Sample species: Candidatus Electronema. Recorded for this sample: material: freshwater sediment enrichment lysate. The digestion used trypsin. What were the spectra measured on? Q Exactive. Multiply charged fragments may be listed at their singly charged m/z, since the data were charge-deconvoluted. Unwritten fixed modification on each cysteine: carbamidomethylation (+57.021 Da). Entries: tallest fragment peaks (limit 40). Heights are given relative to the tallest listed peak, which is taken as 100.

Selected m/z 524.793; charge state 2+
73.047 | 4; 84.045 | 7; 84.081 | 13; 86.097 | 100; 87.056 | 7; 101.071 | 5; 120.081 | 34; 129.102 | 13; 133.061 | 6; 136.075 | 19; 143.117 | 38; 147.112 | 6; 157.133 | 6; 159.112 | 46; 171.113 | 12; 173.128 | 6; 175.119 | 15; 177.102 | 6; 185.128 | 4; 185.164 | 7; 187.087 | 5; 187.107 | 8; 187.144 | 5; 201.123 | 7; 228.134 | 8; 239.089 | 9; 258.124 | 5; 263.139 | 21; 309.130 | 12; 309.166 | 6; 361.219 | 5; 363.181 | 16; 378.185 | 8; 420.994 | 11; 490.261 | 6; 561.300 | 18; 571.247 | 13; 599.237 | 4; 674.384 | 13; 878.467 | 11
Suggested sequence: GIGFIAESVR
Confidence in the match: high, 99%
Modified residues: none
Monoisotopic mass: 1047.5713 Da
Explained intensity: 61%
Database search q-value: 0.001
From protein: Glyceraldehyde 3-phosphate dehydrogenase (CDV28_13913, A0A521FZC6)
Protein positions: 264-273
Observed mass: 1047.571 Da
Matched peaks:
73.047 | 4 (?); 84.045 | 7 (imm(E-H2O)); 84.081 | 13 (?); 86.097 | 100 (imm(L/I)); 87.056 | 7 (?); 101.071 | 5 (?); 120.081 | 34 (imm(F)); 129.102 | 13 (?); 133.061 | 6 (?); 136.075 | 19 (?); 143.117 | 38 (a2); 147.112 | 6 (?); 157.133 | 6 (internal IA-CO); 159.112 | 46 (internal SV-CO); 171.113 | 12 (b2); 173.128 | 6 (?); 175.119 | 15 (y1); 177.102 | 6 (?); 185.128 | 4 (internal IA); 185.164 | 7 (?); 187.087 | 5 (?); 187.107 | 8 (internal SV); 187.144 | 5 (?); 201.123 | 7 (?); 228.134 | 8 (b3); 239.089 | 9 (?); 258.124 | 5 (?); 263.139 | 21 (?); 309.130 | 12 (?); 309.166 | 6 (?); 361.219 | 5 (y3); 363.181 | 16 (?); 378.185 | 8 (?); 420.994 | 11 (?); 490.261 | 6 (y4); 561.300 | 18 (y5); 571.247 | 13 (?); 599.237 | 4 (?); 674.384 | 13 (y6); 878.467 | 11 (y8)